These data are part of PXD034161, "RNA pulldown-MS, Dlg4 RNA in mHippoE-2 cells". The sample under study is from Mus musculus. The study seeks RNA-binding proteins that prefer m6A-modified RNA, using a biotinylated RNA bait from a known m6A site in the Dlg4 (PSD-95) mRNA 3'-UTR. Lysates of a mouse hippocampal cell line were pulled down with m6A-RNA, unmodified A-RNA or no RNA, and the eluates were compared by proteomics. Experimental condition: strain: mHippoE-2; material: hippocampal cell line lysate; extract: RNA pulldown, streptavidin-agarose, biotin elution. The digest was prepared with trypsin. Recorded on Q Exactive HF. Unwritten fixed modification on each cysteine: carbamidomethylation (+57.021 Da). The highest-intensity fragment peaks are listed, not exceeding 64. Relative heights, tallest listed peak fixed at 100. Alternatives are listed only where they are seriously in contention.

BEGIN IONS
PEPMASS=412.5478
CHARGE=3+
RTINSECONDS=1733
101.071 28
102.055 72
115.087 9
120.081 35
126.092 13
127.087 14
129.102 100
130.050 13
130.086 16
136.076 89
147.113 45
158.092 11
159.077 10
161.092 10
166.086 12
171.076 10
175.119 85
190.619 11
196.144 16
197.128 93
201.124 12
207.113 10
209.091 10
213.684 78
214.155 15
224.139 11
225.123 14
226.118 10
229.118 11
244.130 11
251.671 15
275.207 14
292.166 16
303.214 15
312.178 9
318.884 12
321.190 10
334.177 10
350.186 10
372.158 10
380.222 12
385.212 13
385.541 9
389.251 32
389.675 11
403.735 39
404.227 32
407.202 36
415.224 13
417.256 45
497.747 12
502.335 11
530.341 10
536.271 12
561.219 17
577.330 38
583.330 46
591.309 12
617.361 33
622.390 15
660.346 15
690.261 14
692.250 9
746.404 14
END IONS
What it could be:
* QLM[Oxidation]TEDLNKK (0.99)
Modified residues: oxidation on M3 | Molecular formula: C51H90N14O19S | Calculated monoisotopic mass: 1234.6227 Da | Bond coverage: 7 of 9 | Observed mass: 1234.622 Da | Residues whose order the peaks leave open: Q1-L2, M3-T4
Ions assigned:
* 101.071 = a1
* 102.055 = imm. E
* 129.102 = y1-18
* 130.086 = y1-17
* 147.113 = y1
* 214.155 = a2
* 224.139 = b2-18
* 225.123 = b2-17
* 251.671 = y4^2
* 275.207 = y2
* 372.158 = b3-17
* 389.251 = y3
* 415.224 = y7-18^2
* 497.747 = y8^2
* 502.335 = y4
* 617.361 = y5
* 746.404 = y6